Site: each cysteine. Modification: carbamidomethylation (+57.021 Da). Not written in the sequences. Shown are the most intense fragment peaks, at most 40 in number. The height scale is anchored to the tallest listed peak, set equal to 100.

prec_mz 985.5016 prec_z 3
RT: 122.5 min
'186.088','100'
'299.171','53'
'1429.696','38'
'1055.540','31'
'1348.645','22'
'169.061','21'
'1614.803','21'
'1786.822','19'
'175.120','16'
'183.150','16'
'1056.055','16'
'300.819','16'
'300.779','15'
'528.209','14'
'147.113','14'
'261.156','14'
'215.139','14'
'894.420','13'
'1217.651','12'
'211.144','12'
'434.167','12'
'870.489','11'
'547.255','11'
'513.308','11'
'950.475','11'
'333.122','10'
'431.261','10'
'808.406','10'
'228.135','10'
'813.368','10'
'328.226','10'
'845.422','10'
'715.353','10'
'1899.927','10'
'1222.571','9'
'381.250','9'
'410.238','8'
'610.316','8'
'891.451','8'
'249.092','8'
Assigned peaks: 147.11 [y1], 169.06 [b2-NH3], 183.15 [PI-CO internal], 186.09 [b2], 211.14 [PI internal], 215.14 [LT internal], 228.14 [LN internal], 249.09 [TM(ox) internal], 261.16 [y2], 299.17 [b3], 328.23 [ILT internal], 333.12 [M(ox)AN internal], 381.25 [PIIG internal], 431.26 [y4], 434.17 [TM(ox)AN internal], 513.31 [b5], 845.42 [b8], 950.48 [y19^2], 1055.54 [b10], 1217.65 [y11], 1614.80 [y16], 1899.93 [y19]
Interpretation: GQILTM(ox)ANPIIGN(deam)GGAPDTTARDELGLNK 40% or something else 60%

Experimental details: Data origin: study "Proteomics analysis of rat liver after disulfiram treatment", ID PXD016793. Origin (species): Rattus norvegicus. The sample: strain: Sprague-Dawley; material: liver; treatment: none (standard diet alone); dose: 0 mg/kg body weight; medium: standard diet; time: 12 weeks. Peptides were generated by digestion with trypsin. Instrument used: Q Exactive. Fragmentation used: HCD.